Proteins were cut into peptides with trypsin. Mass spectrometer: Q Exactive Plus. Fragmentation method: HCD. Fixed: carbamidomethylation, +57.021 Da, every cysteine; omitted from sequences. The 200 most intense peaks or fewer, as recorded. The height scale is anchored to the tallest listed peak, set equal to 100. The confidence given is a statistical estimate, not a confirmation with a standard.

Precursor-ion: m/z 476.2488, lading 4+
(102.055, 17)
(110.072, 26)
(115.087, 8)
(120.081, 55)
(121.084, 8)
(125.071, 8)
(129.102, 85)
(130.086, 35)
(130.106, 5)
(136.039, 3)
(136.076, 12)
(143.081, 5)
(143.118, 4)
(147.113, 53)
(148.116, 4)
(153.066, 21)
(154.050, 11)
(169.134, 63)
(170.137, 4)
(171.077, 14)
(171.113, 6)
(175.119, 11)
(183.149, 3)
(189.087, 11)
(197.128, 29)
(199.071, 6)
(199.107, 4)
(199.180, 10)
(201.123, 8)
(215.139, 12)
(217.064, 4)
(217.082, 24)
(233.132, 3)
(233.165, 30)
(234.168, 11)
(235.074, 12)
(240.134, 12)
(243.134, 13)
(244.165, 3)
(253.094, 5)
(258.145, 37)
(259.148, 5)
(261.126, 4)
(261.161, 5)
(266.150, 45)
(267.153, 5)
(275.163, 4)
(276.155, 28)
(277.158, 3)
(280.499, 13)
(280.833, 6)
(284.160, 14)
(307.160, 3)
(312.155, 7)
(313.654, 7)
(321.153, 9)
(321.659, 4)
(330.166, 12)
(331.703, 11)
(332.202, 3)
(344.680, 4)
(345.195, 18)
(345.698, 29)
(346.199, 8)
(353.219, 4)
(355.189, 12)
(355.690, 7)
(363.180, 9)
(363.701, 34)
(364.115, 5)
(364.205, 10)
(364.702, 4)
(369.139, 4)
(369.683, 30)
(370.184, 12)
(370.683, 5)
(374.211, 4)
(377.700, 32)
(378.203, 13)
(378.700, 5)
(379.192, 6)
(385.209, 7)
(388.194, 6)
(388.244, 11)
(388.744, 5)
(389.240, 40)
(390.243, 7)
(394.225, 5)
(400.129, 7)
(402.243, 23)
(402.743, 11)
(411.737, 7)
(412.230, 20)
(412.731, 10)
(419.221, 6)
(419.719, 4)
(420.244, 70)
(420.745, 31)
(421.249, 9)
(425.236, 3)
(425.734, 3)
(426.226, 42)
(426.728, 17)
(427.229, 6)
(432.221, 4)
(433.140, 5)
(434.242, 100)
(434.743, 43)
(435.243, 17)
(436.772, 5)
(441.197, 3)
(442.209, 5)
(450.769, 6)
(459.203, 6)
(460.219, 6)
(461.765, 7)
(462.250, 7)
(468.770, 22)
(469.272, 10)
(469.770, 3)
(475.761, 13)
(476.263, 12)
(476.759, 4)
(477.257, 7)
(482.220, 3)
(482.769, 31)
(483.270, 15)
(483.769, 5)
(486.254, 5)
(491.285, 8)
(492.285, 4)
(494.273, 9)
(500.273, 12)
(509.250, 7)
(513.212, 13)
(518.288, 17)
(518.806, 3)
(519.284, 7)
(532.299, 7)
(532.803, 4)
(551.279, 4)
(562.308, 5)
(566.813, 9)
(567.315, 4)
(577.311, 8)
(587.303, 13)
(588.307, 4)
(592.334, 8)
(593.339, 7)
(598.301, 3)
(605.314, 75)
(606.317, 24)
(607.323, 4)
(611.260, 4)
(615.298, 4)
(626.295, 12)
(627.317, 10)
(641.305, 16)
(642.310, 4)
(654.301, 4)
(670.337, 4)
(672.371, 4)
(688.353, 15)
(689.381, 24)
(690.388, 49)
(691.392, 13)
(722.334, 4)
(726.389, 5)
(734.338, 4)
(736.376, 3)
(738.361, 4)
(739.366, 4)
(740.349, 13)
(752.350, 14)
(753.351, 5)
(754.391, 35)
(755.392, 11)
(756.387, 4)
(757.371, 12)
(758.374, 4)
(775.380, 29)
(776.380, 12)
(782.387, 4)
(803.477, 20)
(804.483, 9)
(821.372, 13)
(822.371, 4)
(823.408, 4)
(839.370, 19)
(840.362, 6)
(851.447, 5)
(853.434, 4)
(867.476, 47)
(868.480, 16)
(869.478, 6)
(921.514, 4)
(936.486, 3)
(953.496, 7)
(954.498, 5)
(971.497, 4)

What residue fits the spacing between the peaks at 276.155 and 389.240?
The peaks are 113.085 apart, matching leucine or isoleucine (L/I) with residue mass 113.084.

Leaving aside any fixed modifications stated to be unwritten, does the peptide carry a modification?
Yes, oxidation on M5 and oxidation on M11.

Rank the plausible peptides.
LKDHM(ox)LIPVSM(ox)SELEK (high, 99%)

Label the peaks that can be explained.
y1 +K = 147.113, y2 +E = 276.155, y3 +L = 389.240, y5 +SE = 605.314, y6 +M(ox) = 752.350, b4 = 494.273, b5 +M(ox) = 641.305, b6 +L = 754.391, b6^2 = 377.700, b7 +I = 867.476, b7^2 = 434.242, b8^2 +P = 482.769, b9^2 +V = 532.299, b13^2 = 757.371, y1-18 = 129.102, y1-17 = 130.086, y2-18 = 258.145, y4-18 = 500.273, y5-18 = 587.303, y6-64 = 688.353, y6-18 = 734.338, y7-64 = 775.380, y7-18 = 821.372, y9-18^2 = 509.250, b5-64 = 577.311, b5-18^2 = 312.155, b6-64 = 690.388, b6-18 = 736.376, b7-64 = 803.477, b7-18^2 = 425.236, b10-18^2 = 566.813, internal-PVS-18 = 266.150, internal-PVS = 284.160, internal-SEL = 330.166, internal-M(ox)SE = 364.115, internal-M(ox)LI = 374.211, internal-DHM(ox) = 400.129, internal-DHM(ox)L = 513.212, immonium E = 102.055, immonium H = 110.072, y1-18+i = 130.106, y1+i = 148.116, y2-18+i = 259.148, internal-PVS-18+i = 267.153, y2+i = 277.158, b6^2+i = 378.203, y3+i = 390.243, b7-18^2+i = 425.734, b7^2+i = 434.743, b7^2+2i = 435.243, b8^2+i = 483.270, b8^2+2i = 483.769, b9^2+i = 532.803, b10-18^2+i = 567.315, y5-18+i = 588.307, y5+i = 606.317, y5+2i = 607.323, b5+i = 642.310, b6-64+i = 691.392, y6+i = 753.351, b6+i = 755.392, y7-64+i = 776.380, b7-64+i = 804.483, y7-18+i = 822.371, b7+i = 868.480, b7+2i = 869.478

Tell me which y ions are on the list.
y1, y2, y3, y5 and y6.